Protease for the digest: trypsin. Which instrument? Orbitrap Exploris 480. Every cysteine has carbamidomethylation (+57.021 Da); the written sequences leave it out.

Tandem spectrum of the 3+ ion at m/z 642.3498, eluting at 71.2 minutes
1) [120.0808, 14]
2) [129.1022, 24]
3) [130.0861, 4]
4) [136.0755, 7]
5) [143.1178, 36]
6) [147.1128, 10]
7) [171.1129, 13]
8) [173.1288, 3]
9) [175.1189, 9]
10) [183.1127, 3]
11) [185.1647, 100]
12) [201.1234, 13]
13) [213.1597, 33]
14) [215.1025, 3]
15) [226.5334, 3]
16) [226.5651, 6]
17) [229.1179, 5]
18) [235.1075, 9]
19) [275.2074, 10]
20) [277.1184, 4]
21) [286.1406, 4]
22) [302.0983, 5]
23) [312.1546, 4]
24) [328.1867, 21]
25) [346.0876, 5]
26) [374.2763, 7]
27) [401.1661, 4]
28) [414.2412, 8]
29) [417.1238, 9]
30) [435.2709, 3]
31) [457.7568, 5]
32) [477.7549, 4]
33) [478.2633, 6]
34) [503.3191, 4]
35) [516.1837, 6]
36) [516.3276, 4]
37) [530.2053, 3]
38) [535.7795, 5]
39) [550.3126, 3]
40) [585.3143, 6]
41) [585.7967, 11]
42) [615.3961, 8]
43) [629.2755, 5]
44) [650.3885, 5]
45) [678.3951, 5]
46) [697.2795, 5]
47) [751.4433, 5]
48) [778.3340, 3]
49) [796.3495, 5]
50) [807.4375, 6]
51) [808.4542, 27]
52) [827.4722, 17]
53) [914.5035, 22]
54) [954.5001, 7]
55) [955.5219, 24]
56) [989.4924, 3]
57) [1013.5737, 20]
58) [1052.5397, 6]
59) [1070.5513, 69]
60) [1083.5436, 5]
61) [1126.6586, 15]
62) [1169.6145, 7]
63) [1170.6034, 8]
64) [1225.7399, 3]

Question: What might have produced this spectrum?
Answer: GILDDDAVIVSPDVGGVKR (prob. 0.99)

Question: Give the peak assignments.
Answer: 175.12 = y1 | 516.33 = y5 | 615.40 = y6 | 827.47 = y8 | 414.24 = y8(2+) | 914.50 = y9 | 457.76 = y9(2+) | 1013.57 = y10 | 1126.66 = y11 | 1225.74 = y12 | 171.11 = b2 | 629.28 = b6 | 143.12 = a2 | 286.14 = internal DAV | 302.10 = internal DDA | 312.15 = internal PDV | 346.09 = internal DDD | 401.17 = internal DDAV | 417.12 = internal DDDA

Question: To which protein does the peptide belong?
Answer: Ribose-phosphate pyrophosphokinase (prs, H9UBV1), residues 163 to 181.

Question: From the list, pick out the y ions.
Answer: y1, y5, y6, y8, y9, y10, y11 and y12.

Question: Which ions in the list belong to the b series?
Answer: b2 and b6.

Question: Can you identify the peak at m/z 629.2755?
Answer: The peak at m/z 629.2755 is the ion b6, which here means the first 6 residues (GILDDD), charge 1+.